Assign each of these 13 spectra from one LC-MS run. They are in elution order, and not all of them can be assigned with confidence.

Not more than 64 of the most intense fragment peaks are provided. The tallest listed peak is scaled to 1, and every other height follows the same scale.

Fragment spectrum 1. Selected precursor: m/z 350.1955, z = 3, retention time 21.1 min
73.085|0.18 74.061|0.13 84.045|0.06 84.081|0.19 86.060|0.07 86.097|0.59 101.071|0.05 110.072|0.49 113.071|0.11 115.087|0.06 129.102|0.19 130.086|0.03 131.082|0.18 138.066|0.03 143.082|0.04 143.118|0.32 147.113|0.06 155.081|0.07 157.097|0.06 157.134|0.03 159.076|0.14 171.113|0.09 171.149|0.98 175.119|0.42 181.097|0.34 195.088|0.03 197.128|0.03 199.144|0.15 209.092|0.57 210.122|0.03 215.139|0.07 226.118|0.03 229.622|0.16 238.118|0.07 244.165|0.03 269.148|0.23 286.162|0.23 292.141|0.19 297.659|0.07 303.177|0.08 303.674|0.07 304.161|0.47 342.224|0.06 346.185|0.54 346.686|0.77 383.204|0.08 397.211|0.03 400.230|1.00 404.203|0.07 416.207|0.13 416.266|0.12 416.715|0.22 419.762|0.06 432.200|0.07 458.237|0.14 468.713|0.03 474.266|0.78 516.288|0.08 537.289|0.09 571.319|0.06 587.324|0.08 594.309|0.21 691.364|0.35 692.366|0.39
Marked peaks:
175.119 → y1
303.177 → y3
400.230 → y4
537.289 → y5
269.148 → y5^2
594.309 → y6
297.659 → y6^2
691.364 → y7
346.185 → y7^2
199.144 → b2
383.204 → y4-NH3
171.149 → a2
226.118 → internal-PGA
292.141 → internal-PGH
74.061 → imm. T
110.072 → imm. H
346.686 → y7^2 M+1
692.366 → y7 M+1
Potential peptides:
1. VVGTPGHPGAR with an M+1 precursor, probability 99%
Mods: none
Calculated mass: 1046.5621 Da
Intensity explained: 48%
Source protein: N-acetylmuramoyl-L-alanine amidase (C5615_17910, A0A2S8IQL9)
Measured neutral mass: 1047.565 Da (M+1 peak)

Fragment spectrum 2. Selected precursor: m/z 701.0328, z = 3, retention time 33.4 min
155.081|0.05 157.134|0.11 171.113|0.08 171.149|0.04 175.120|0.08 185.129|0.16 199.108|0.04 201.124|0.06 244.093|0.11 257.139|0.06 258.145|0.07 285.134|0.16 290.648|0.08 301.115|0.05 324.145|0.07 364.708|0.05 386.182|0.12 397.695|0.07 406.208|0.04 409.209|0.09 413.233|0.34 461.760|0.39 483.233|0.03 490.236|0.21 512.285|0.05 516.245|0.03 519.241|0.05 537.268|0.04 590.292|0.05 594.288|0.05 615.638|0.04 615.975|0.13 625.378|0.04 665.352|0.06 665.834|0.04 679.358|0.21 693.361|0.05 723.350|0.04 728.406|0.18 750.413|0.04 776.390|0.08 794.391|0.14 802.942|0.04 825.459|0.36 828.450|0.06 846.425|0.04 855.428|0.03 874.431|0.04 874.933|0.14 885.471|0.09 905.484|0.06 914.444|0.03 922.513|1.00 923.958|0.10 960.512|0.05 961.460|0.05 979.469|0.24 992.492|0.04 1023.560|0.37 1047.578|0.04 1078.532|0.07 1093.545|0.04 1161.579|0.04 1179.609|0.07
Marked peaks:
175.120 → y1
625.378 → y5
855.428 → y7
992.492 → y8
1093.545 → y9
874.431 → y15^2
615.638 → y16^3
185.129 → b2
914.444 → y16-NH3^2
157.134 → a2
615.975 → y16^3 M+1
874.933 → y15^2 M+1
Potential peptides:
1. ALAPGFVDVHTHDDTHVIR with an M+1 precursor, probability 85%
Mods: none
Calculated mass: 2099.0548 Da
Intensity explained: 13%
Measured neutral mass: 2100.077 Da (M+1 peak)

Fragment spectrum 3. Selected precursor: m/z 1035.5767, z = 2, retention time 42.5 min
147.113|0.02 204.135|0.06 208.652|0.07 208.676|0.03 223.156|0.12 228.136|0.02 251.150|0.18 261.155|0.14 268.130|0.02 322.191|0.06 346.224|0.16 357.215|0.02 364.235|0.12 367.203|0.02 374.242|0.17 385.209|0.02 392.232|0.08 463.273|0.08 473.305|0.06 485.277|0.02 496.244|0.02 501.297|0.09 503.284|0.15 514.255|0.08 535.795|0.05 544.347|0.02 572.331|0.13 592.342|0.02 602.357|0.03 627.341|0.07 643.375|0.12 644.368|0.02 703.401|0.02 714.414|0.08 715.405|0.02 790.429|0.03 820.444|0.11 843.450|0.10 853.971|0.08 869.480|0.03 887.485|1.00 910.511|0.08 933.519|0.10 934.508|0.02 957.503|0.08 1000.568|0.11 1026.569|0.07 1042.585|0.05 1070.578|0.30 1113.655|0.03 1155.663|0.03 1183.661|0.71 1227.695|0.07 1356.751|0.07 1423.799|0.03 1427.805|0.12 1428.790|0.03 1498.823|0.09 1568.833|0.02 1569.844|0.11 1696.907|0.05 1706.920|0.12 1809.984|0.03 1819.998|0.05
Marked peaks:
147.113 → y1
204.135 → y2
261.155 → y3
374.242 → y4
503.284 → y5
602.357 → y6
703.401 → y7
790.429 → y8
887.485 → y9
1000.568 → y10
1113.655 → y11
1706.920 → y17
853.971 → y17^2
1819.998 → y18
910.511 → y18^2
251.150 → b2
364.235 → b3
957.503 → b9
1070.578 → b10
535.795 → b10^2
1183.661 → b11
592.342 → b11^2
1696.907 → b16
1809.984 → b17
357.215 → y4-NH3
485.277 → y5-H2O
869.480 → y9-H2O
346.224 → b3-H2O
223.156 → a2
1042.585 → a10
1155.663 → a11
1026.569 → prec-H2O^2
228.136 → internal-LGG
385.209 → internal-PSTV
514.255 → internal-PSTVE
627.341 → internal-PSTVEL
Potential peptides:
1. HILRAAADSLIPSTVELGGK and a sodium ion in place of a proton (+21.982 Da), position not fixed by the fragments, probability 90%
Measured neutral mass: 2069.139 Da

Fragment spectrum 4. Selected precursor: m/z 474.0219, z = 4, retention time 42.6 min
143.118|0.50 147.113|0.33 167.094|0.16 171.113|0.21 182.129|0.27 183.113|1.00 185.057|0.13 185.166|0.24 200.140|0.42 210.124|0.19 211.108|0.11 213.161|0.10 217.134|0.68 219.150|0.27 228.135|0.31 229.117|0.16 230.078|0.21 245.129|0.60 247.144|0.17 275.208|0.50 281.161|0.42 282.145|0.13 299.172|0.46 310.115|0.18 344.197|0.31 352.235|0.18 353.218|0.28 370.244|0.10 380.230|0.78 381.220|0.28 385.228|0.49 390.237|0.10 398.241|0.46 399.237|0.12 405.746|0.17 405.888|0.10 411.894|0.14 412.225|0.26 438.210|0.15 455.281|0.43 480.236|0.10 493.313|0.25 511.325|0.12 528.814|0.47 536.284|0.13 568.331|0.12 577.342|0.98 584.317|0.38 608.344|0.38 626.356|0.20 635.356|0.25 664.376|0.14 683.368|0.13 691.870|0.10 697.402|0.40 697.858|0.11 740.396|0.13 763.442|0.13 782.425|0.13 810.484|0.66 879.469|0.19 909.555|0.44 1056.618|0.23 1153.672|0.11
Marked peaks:
147.113 → y1
275.208 → y2
390.237 → y3
584.317 → y4
697.402 → y5
810.484 → y6
405.746 → y6^2
909.555 → y7
455.281 → y7^2
1056.618 → y8
528.814 → y8^2
1153.672 → y9
577.342 → y9^2
385.228 → y9^3
228.135 → b2
299.172 → b3
398.241 → b4
511.325 → b5
626.356 → b6
740.396 → b7
568.331 → y9-H2O^2
683.368 → y11-NH3^2
210.124 → b2-H2O
211.108 → b2-NH3
281.161 → b3-H2O
282.145 → b3-NH3
380.230 → b4-H2O
493.313 → b5-H2O
608.344 → b6-H2O
200.140 → a2
370.244 → a4
143.118 → internal-VA-CO
171.113 → internal-VA
185.166 → internal-VL-CO
213.161 → internal-VL
217.134 → internal-PF-CO
219.150 → internal-FV-CO
229.117 → internal-LD
230.078 → internal-DN
245.129 → internal-PF
247.144 → internal-FV
310.115 → internal-H(cam)D
344.197 → internal-PFV
438.210 → internal-H(cam)DK
536.284 → internal-LLH(cam)D
Potential peptides:
1. QVAVLDNPFVLLH(cam)DKK, probability 70%
Measured neutral mass: 1892.058 Da

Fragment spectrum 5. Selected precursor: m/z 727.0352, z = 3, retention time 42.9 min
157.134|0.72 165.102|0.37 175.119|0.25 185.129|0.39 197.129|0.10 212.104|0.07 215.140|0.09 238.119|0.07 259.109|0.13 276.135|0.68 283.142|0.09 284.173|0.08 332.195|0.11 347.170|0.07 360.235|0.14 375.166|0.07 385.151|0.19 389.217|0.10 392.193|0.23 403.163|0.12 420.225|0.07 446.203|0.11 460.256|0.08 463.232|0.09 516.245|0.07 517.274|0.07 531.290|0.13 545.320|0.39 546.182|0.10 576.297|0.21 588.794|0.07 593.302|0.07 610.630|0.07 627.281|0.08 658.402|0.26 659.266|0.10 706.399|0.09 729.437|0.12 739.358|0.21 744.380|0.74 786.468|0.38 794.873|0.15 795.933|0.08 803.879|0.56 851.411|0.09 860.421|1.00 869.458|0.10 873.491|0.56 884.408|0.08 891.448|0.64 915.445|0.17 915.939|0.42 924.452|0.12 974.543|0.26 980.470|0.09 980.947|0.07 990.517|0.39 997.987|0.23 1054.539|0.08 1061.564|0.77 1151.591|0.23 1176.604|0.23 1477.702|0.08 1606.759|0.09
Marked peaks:
175.119 → y1
360.235 → y3
545.320 → y5
658.402 → y6
729.437 → y7
786.468 → y8
873.491 → y9
974.543 → y10
1061.564 → y11
531.290 → y11^2
1176.604 → y12
588.794 → y12^2
1477.702 → y15
739.358 → y15^2
1606.759 → y16
803.879 → y16^2
860.421 → y17^2
924.452 → y18^2
997.987 → y19^2
1054.539 → y20^2
185.129 → b2
332.195 → b3
460.256 → b4
794.873 → y16-H2O^2
851.411 → y17-H2O^2
915.445 → y18-H2O^2
915.939 → y18-NH3^2
157.134 → a2
276.135 → internal-FQ
389.217 → internal-IFQ
Potential peptides:
1. AIFQLEN(-nh3)GFDSTSGALGQGKR, probability 70%
Measured neutral mass: 2178.084 Da

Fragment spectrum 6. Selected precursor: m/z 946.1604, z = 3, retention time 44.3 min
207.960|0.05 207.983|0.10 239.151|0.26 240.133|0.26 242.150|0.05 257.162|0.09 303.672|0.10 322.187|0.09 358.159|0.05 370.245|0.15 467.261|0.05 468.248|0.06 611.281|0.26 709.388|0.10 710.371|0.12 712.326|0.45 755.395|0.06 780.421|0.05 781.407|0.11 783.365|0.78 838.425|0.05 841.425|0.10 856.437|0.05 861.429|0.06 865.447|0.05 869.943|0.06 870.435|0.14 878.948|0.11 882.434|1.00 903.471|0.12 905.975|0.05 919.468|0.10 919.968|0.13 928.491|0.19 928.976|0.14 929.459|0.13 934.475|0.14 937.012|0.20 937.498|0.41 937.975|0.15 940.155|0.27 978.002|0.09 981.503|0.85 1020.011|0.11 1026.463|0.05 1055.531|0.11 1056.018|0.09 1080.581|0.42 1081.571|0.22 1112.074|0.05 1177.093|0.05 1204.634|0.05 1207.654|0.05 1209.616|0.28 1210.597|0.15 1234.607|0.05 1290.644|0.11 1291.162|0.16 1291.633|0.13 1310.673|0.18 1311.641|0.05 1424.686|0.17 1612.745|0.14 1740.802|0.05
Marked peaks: none
Potential peptides: none found
Measured neutral mass: 2835.459 Da

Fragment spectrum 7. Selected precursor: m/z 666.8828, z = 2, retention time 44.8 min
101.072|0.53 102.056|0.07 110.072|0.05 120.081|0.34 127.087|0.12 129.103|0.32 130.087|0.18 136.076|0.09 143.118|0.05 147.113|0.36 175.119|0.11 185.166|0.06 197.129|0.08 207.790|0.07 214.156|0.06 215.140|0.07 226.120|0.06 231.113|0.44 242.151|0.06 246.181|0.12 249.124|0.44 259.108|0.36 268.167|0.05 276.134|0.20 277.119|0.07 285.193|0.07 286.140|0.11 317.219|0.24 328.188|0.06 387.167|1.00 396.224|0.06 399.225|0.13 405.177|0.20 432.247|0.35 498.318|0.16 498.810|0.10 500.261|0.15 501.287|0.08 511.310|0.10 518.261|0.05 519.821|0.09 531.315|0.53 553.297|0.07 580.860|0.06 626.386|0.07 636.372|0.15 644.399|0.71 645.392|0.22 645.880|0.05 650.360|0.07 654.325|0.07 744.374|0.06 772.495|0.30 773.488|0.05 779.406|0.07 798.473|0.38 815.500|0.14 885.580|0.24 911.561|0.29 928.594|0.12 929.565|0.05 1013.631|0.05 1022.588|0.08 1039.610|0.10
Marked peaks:
147.113 → y1
246.181 → y2
317.219 → y3
432.247 → y4
531.315 → y5
815.500 → y7
277.119 → b2
405.177 → b3
518.261 → b4
129.103 → y1-H2O
130.087 → y1-NH3
798.473 → y7-NH3
911.561 → y8-NH3
1039.610 → y9-NH3
519.821 → y9-H2O^2
259.108 → b2-H2O
387.167 → b3-H2O
500.261 → b8-NH3^2
102.056 → a1
249.124 → a2
214.156 → internal-QL-CO
242.151 → internal-QL
276.134 → internal-FQ
285.193 → internal-K(cam)V
286.140 → internal-VDA
101.072 → imm. Q
120.081 → imm. F
Potential peptides:
1. EFQLK(cam)VVDAVK, probability 75%
Measured neutral mass: 1331.751 Da

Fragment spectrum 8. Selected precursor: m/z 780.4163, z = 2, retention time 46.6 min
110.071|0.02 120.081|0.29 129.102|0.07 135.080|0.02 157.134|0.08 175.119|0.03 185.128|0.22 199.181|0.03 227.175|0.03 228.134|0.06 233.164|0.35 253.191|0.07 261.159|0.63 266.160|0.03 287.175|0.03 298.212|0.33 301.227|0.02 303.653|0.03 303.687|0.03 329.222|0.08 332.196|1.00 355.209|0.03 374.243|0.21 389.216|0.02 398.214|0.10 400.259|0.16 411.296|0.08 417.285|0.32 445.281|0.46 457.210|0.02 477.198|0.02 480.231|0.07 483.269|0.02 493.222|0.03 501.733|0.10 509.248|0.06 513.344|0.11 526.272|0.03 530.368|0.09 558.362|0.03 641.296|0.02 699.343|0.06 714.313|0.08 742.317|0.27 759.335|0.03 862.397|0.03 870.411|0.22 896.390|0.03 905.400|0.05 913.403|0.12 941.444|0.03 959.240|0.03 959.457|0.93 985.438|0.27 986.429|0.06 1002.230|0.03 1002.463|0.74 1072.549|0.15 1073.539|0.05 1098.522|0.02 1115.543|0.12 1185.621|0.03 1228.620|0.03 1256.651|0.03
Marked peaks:
398.214 → y3
526.272 → y4
641.296 → y5
905.400 → y7
1002.463 → y8
501.733 → y8^2
1115.543 → y9
1228.620 → y10
261.159 → b2
332.196 → b3
445.281 → b4
558.362 → b5
509.248 → y4-NH3
985.438 → y8-NH3
493.222 → y8-NH3^2
1098.522 → y9-NH3
233.164 → a2
417.285 → a4
530.368 → a5
157.134 → internal-LA-CO
185.128 → internal-LA
199.181 → internal-LL-CO
227.175 → internal-LL
298.212 → internal-LAL
411.296 → internal-LALL
477.198 → internal-PYTD
742.317 → internal-PYTDQH
110.071 → imm. H
120.081 → imm. F
Potential peptides:
1. FLALLPYTDQHK(carb)A, probability 65%
Measured neutral mass: 1558.818 Da

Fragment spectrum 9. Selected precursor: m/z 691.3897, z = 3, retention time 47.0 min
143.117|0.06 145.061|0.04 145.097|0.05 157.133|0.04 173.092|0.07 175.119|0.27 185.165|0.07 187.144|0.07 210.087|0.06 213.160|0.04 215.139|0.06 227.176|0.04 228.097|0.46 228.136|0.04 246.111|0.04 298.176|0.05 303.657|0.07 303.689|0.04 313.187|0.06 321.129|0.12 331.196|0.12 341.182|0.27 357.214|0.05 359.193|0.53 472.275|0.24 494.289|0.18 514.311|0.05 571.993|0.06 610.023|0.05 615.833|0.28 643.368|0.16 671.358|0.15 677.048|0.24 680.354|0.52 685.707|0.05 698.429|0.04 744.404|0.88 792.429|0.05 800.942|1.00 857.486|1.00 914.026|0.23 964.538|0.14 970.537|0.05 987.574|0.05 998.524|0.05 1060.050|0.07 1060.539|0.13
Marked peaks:
175.119 → y1
987.574 → y8
494.289 → y8^2
615.833 → y10^2
680.354 → y11^2
744.404 → y12^2
800.942 → y13^2
857.486 → y14^2
571.993 → y14^3
914.026 → y15^2
643.368 → y16^3
145.061 → b1
246.111 → b2
359.193 → b3
472.275 → b4
970.537 → y8-NH3
671.358 → y11-H2O^2
792.429 → y13-NH3^2
228.097 → b2-H2O
341.182 → b3-H2O
331.196 → a3
685.707 → prec-NH3^3
187.144 → internal-TI-CO
215.139 → internal-TI
227.176 → internal-IL
Potential peptides:
1. (carb)-TTILLKENEPFEVAIRR, probability 90%
Mods: carbamylation on the N-terminus
Calculated mass: 2071.1426 Da
Intensity explained: 81%
Source protein: 30S ribosomal protein S21 (rpsU, Q8VRF1)
Measured neutral mass: 2071.147 Da

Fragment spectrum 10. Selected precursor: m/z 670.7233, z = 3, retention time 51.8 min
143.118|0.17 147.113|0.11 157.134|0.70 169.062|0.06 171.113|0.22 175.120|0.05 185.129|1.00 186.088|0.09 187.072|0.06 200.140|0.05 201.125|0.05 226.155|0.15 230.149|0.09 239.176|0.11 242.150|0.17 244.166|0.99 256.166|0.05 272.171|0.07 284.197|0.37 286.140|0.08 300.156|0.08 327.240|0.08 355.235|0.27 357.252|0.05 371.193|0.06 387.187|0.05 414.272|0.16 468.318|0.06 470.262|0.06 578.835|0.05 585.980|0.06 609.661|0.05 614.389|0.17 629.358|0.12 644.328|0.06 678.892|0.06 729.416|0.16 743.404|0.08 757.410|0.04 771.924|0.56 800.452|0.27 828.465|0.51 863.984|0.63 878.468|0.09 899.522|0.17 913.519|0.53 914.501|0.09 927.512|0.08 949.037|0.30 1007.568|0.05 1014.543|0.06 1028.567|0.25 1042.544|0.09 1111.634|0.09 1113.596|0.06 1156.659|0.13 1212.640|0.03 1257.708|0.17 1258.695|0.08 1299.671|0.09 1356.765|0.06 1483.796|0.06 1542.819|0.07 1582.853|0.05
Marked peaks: none
Potential peptides: unidentified
Measured neutral mass: 2009.148 Da

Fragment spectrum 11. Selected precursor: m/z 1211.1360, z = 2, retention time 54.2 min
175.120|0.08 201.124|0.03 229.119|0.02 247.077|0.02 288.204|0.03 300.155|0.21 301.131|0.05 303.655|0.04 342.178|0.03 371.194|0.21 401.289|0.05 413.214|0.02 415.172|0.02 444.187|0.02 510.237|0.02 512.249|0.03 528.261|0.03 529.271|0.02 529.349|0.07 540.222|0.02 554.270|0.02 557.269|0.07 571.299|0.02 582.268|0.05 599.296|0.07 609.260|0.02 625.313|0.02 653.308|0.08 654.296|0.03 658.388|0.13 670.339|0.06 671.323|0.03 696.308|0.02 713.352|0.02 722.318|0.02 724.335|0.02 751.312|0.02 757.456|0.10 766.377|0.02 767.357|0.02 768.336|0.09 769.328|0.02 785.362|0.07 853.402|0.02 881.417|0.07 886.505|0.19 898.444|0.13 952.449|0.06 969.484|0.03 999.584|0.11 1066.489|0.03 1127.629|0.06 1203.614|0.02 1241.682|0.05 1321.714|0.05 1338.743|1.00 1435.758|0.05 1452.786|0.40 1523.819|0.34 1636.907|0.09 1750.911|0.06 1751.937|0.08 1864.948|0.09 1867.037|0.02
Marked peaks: none
Potential peptides: no confident match
Measured neutral mass: 2420.257 Da

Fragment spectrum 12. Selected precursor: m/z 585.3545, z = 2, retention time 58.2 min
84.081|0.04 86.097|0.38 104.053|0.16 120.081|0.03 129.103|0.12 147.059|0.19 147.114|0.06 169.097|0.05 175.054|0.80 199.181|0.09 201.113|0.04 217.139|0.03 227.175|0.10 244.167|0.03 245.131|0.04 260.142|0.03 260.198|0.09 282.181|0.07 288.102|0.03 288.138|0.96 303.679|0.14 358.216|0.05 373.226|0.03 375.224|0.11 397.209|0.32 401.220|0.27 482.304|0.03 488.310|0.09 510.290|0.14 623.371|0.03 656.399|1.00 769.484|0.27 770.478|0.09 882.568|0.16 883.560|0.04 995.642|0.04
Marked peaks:
147.114 → y1
260.198 → y2
375.224 → y3
488.310 → y4
656.399 → y6
769.484 → y7
882.568 → y8
175.054 → b1
288.138 → b2
401.220 → b3
129.103 → y1-H2O
147.059 → a1
260.142 → a2
373.226 → a3
169.097 → internal-PA
199.181 → internal-LL-CO
227.175 → internal-LL
282.181 → internal-IPA
397.209 → internal-PAID
510.290 → internal-PAIDL
84.081 → imm. K-NH3
86.097 → imm. L/I
104.053 → imm. M
Potential peptides:
1. (carb)-MLLIPAIDLK, probability 90%
Mods: carbamylation on the N-terminus
Calculated mass: 1168.6890 Da
Intensity explained: 90%
Measured neutral mass: 1168.694 Da

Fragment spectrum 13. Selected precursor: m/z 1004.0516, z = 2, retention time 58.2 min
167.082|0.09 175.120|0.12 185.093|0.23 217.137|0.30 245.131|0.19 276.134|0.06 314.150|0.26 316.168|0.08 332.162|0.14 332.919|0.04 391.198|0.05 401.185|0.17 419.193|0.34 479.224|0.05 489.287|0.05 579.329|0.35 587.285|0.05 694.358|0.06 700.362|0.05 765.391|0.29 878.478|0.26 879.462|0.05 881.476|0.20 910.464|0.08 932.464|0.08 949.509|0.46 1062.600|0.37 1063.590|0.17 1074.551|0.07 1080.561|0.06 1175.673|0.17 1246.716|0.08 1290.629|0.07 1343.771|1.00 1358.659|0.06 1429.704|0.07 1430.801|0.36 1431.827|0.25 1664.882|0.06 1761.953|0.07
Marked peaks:
175.120 → y1
579.329 → y5
694.358 → y6
765.391 → y7
878.478 → y8
949.509 → y9
1062.600 → y10
1175.673 → y11
1246.716 → y12
1343.771 → y13
1430.801 → y14
1664.882 → y16
1761.953 → y17
881.476 → y17^2
245.131 → b2
217.137 → a2
167.082 → internal-PS-H2O
185.093 → internal-PS
314.150 → internal-PSF-H2O
332.162 → internal-PSF
419.193 → internal-PSFS
587.285 → internal-PSFSPA
Potential peptides:
1. MLPSFSPALLALADGTVFR with an M+1 precursor, probability 99%
Mods: none
Calculated mass: 2005.0707 Da
Intensity explained: 78%
Measured neutral mass: 2006.089 Da (M+1 peak)

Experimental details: The specimen is from Burkholderia sp. H5.7(2011). Recorded for this sample: strain: SRS-46; genome: SAMN08567954; material: cells; treatment: untreated (no uranium); dose: 0 µM uranium; time: 1 day; medium: 4 M medium with 0.04% yeast extract. Peptides were produced with trypsin as the protease. Instrument: Q Exactive.